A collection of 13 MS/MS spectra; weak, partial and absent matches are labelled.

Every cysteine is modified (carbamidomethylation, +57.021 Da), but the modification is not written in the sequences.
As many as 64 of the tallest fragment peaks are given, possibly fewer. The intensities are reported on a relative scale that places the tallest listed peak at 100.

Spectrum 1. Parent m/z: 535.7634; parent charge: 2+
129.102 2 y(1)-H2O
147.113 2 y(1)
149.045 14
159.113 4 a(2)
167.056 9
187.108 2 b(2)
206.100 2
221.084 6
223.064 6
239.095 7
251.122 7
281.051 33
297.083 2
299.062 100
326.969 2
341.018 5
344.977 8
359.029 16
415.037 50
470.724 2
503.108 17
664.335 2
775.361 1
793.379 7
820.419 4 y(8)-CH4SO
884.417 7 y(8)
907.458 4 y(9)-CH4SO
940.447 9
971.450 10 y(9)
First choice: VSGGFM[Oxidation]TVEK
Reliability: 90%
Mods: oxidation on M6
Formula: C46H75N11O16S
Order not fixed by the main ion series: G3-E9

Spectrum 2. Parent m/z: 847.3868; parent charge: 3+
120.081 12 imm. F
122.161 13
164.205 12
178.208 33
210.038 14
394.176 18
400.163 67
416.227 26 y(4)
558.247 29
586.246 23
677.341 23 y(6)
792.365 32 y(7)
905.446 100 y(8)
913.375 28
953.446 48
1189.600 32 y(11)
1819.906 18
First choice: VANFTGEDANCTAGQVIDNFPSGR
Reliability: 60%

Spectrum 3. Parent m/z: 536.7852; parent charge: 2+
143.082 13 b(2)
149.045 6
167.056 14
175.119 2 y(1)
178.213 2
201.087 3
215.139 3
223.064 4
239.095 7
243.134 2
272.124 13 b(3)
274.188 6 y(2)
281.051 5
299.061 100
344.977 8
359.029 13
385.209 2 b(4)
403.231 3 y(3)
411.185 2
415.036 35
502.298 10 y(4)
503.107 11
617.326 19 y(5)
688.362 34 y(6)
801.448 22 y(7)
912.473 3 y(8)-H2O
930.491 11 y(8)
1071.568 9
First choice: AAELADVEVR
Reliability: 99%
Mods: none
Formula: C45H77N13O17
Order not fixed by the main ion series: none

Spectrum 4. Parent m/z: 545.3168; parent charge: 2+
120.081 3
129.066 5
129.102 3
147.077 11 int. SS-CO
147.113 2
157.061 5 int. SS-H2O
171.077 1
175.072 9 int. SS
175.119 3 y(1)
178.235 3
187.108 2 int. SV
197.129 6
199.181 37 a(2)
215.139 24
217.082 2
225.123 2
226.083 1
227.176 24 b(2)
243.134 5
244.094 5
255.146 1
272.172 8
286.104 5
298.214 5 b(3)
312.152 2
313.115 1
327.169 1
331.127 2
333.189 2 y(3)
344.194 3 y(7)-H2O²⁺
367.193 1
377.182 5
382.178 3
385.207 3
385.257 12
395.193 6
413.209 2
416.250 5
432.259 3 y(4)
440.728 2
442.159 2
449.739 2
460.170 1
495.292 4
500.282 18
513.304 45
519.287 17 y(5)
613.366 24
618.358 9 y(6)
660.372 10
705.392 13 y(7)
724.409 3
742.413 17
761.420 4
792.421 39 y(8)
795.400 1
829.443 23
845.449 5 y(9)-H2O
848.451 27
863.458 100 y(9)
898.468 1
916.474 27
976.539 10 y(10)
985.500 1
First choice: LLASSVSVASR
Reliability: 99%
Mods: none
Formula: C46H84N14O16
Order not fixed by the main ion series: A9-S10

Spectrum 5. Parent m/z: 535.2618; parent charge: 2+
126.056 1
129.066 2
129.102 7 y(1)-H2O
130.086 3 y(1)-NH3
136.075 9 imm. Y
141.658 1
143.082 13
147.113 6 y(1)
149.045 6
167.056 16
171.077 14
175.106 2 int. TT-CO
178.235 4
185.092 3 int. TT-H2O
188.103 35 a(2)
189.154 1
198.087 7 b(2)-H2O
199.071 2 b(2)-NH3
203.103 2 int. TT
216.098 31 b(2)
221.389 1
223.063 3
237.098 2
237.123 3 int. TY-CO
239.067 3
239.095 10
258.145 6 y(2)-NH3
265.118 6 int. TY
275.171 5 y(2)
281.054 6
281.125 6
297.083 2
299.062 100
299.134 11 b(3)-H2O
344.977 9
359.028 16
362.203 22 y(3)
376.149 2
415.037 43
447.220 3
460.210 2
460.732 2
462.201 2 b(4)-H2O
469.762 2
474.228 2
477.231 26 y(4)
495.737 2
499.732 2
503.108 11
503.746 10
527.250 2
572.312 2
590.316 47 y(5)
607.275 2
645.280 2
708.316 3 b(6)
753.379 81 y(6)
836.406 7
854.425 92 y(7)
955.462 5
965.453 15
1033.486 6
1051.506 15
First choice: NTTYLDSQK
Reliability: 99%
Mods: none
Formula: C45H72N12O18
Order not fixed by the main ion series: N1-T2

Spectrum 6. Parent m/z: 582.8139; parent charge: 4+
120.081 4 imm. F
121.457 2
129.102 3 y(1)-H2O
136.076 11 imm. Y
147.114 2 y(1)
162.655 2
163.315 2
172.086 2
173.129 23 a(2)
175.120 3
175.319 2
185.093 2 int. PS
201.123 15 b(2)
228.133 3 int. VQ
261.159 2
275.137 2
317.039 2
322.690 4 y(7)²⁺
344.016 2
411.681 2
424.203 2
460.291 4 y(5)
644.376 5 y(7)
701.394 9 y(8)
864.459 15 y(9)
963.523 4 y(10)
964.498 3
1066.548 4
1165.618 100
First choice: SLVQQSDFPHLLVYGPSGAGKK
Reliability: 90%
Mods: none
Formula: C106H166N28O31
Order not fixed by the main ion series: S1-L2, V3-L12, P16-S17, G18-K21

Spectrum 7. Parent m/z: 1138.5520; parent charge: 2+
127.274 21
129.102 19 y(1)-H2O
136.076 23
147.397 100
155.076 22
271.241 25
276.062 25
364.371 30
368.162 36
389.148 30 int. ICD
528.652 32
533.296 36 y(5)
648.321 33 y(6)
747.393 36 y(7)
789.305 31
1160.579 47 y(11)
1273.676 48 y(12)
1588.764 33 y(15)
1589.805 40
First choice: VSICDIDAEIGEQVVDELGSK
Reliability: 90%
Mods: only the fixed ones
Formula: C95H158N24O38S
Order not fixed by the main ion series: V1-I6, D7-E9, G11-V14, E17-K21

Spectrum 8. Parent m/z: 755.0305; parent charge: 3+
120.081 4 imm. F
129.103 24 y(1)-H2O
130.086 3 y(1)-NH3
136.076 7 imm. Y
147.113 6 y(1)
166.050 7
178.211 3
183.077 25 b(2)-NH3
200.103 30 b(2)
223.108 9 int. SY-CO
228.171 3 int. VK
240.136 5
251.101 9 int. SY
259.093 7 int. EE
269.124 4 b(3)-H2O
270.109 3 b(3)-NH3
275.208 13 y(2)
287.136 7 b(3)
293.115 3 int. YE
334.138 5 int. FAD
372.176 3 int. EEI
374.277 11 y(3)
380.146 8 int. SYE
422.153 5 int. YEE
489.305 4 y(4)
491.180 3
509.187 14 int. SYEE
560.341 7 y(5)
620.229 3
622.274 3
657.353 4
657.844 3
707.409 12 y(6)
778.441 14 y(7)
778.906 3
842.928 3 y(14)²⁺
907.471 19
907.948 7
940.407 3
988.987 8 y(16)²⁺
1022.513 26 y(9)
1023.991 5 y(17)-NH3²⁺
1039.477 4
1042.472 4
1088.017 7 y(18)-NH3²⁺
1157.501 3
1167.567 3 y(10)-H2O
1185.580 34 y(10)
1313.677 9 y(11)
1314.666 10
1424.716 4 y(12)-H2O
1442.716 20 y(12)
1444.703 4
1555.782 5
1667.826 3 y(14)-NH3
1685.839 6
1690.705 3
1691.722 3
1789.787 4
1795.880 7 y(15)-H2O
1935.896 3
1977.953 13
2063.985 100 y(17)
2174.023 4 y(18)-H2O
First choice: AQSYEEIEKYDEAFADVKK
Reliability: 99%
Mods: none
Formula: C101H151N23O36
Order not fixed by the main ion series: A1-Q2, Y4-E5, E6-I7, D11-E12

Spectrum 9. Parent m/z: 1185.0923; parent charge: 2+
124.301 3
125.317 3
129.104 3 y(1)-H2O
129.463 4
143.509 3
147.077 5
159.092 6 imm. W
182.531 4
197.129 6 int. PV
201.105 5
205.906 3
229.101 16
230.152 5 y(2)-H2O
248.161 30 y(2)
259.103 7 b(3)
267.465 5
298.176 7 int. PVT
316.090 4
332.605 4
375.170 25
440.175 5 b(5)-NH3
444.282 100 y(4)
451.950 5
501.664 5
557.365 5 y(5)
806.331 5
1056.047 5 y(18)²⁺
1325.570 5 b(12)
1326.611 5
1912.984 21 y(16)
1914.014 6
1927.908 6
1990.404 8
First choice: SGNPTPDENHYLTVTWLPVTK
Reliability: 90%
Mods: none
Formula: C107H161N27O34
Order not fixed by the main ion series: S1-N3, P4-T5, P6-L12, T13-W16, P18-V19, T20-K21

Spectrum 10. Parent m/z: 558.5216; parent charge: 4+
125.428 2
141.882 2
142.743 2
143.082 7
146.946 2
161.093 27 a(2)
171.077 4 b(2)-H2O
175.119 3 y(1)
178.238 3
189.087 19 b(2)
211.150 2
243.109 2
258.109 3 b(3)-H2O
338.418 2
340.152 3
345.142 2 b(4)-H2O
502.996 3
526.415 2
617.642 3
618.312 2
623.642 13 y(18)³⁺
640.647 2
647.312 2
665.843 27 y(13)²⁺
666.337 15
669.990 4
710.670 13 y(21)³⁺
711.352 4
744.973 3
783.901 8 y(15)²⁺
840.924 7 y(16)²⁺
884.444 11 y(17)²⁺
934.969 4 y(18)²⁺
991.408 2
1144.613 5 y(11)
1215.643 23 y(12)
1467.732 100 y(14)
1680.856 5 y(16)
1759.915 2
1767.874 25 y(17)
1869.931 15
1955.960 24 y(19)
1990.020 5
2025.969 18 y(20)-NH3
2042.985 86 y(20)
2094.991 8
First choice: TSSSTSNVHDAGASTSRPLAER
Reliability: 99%
Mods: none
Formula: C88H147N31O37
Order not fixed by the main ion series: G12-E21

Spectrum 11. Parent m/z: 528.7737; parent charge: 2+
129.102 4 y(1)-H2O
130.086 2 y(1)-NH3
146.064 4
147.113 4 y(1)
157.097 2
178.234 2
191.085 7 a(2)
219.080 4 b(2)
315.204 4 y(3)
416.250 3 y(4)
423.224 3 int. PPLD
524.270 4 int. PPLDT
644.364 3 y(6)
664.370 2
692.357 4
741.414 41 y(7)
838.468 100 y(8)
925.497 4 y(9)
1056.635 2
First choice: MSPPLDTPAK
Reliability: 99%
Mods: none
Formula: C46H77N11O15S
Order not fixed by the main ion series: L5-D6, P8-A9

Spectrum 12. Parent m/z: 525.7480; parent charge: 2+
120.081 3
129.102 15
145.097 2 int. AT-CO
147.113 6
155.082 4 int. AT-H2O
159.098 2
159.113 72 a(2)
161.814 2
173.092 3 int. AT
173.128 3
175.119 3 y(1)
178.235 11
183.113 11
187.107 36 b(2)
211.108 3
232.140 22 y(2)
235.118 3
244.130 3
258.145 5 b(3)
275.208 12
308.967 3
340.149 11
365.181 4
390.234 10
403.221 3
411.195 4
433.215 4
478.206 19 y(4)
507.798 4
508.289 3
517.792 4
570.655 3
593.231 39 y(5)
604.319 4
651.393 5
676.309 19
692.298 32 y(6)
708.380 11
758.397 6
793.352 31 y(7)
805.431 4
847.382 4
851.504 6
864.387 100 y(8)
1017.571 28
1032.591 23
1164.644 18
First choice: SVATVDMDGR
Reliability: 99%
Mods: none
Formula: C41H71N13O17S
Order not fixed by the main ion series: S1-V2, M7-D8

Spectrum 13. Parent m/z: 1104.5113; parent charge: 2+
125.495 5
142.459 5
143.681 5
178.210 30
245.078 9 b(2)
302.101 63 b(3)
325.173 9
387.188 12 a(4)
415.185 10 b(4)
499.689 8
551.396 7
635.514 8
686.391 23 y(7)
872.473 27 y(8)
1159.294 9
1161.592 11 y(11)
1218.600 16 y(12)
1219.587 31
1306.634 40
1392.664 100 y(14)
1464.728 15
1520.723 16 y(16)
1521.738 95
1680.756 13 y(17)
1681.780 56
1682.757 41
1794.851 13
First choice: DEGLLCGASSGSAMWGALQAAR
Reliability: 90%
Mods: only the fixed ones
Formula: C91H146N28O32S2
Order not fixed by the main ion series: D1-E2, G7-A8, S12-M14, G16-R22

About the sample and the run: Species in the dataset: Spodoptera frugiperda and Trichoplusia ni. Protein cleavage by trypsin. Multiply charged fragments may be listed at their singly charged m/z, since the data were charge-deconvoluted.